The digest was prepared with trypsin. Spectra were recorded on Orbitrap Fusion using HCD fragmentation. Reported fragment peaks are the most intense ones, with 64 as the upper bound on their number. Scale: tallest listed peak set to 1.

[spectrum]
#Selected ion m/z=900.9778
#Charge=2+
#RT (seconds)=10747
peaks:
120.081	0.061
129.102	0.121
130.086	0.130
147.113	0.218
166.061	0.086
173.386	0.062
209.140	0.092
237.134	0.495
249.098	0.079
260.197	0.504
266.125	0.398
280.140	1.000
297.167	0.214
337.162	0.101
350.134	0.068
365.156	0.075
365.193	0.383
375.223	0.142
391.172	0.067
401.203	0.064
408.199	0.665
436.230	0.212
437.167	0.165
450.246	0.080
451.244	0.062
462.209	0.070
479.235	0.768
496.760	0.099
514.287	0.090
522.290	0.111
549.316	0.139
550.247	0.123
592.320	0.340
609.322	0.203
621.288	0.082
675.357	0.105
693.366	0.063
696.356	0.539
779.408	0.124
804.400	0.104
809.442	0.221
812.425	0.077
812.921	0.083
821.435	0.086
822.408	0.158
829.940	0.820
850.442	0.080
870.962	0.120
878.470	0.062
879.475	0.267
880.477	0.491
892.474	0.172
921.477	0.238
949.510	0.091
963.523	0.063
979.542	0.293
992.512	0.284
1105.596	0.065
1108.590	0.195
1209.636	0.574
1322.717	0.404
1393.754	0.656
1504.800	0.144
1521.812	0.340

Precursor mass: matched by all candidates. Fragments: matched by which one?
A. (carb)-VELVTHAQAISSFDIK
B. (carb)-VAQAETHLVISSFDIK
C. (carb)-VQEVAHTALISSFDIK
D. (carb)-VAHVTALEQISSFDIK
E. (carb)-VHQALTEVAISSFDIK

E, (carb)-VHQALTEVAISSFDIK. How many b and y ions does each candidate match? 13 for A, 11 for B, 11 for C, 12 for D and 25 for E.

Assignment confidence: 90%
Annotation: [(147.113, "y1+"), (260.197, "y2+"), (375.223, "y3+"), (522.290, "y4+"), (609.322, "y5+"), (696.356, "y6+"), (809.442, "y7+"), (880.477, "y8+"), (979.542, "y9+"), (1108.590, "y10+"), (1209.636, "y11+"), (1322.717, "y12+"), (1393.754, "y13+"), (1521.812, "y14+"), (829.940, "y15++"), (280.140, "b2+"), (408.199, "b3+"), (479.235, "b4+"), (592.320, "b5+"), (693.366, "b6+"), (822.408, "b7+"), (921.477, "b8+"), (992.512, "b9+"), (496.760, "b9++"), (1105.596, "b10+"), (129.102, "y1-H2O+"), (130.086, "y1-NH3+"), (1504.800, "y14-NH3+"), (391.172, "b3-NH3+"), (462.209, "b4-NH3+"), (675.357, "b6-H2O+"), (804.400, "b7-H2O+"), (451.244, "a4+"), (266.125, "int(HQ)"), (337.162, "int(HQA)"), (350.134, "int(SFD)"), (401.203, "int(TEVA)"), (437.167, "int(SSFD)"), (450.246, "int(HQAL)"), (120.081, "Imm-F")]